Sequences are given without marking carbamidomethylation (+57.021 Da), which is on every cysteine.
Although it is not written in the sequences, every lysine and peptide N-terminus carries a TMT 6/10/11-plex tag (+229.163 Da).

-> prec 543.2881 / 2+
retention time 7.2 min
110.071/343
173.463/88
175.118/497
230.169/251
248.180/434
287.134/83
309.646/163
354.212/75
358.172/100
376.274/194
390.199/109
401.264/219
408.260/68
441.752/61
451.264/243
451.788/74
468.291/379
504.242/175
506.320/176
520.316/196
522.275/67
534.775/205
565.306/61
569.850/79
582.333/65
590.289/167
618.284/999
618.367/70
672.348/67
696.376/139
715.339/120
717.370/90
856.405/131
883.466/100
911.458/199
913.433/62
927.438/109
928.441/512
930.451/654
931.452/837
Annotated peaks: 175.118: y1; 230.169: tag ion; 354.212: y3-NH3; 390.199: b1; 451.264: y4-NH3; 468.291: y4; 504.242: b2; 534.775: p-NH3(2+); 565.306: y5-NH3; 582.333: y5; 590.289: a3; 618.284: b3; 696.376: y6; 715.339: b4; 883.466: a6; 911.458: b6
First choice: CNNPPVR, 0.99
Elemental formula: C42[13C]4H77N14[15N]O13S
Theoretical neutral mass: 1084.5651 Da
Error: -3.1 ppm
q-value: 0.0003
Protein match: Palmitoyl-protein thioesterase 1 (CTHT_0037260, G0S7W8)
Residues: 134-140
Organism: Chaetomium thermophilum
Order taken from the database: P5-V6

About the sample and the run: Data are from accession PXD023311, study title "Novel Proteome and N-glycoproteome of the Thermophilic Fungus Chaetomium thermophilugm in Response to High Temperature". Sample species: Thermochaetoides thermophila. Recorded for this sample: strain: CGMCC 3.17990; material: mycelium; medium: CCM medium; time: 3 days growth; temperature: 30, 50 and 55 °C mixed in one TMT set; fraction: 4. enzyme=trypsin. Instrument used: Q Exactive Plus. Fragmentation used: HCD.